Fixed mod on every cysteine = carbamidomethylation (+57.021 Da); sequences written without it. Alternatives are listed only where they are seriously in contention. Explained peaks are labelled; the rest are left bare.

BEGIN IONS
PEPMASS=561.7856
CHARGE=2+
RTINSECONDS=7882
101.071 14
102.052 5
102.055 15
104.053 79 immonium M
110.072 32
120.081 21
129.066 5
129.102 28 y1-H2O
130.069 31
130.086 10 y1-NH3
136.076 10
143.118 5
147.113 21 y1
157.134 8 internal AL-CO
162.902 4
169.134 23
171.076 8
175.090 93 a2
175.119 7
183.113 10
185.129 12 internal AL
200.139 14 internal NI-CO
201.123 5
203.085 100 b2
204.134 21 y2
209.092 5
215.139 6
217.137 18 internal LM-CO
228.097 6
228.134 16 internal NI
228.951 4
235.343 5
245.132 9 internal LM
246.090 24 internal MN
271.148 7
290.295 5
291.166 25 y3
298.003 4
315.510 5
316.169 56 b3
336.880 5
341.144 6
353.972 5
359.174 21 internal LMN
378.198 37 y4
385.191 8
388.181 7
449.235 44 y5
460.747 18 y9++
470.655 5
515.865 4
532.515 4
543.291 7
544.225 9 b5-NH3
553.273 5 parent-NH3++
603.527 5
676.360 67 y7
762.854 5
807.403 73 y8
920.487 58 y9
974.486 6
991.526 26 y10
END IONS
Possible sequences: {"MALMNIASSGK": "99%"}
Modifications: none
Calculated monoisotopic mass: 1121.5573 Da
Explained intensity: 74%
Backbone bonds with an ion: 9 of 10
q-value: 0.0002
Source protein: Alpha-1,4 glucan phosphorylase (bma-pygl-1, A0A0K0JKZ9)
Location: 804-814
Taxon: Brugia malayi
Order not shown by the fragments: N5-I6

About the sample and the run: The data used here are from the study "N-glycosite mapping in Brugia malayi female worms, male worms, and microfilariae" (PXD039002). Organism of origin: Brugia malayi. Digestion protease: trypsin. Spectra were acquired on Q Exactive.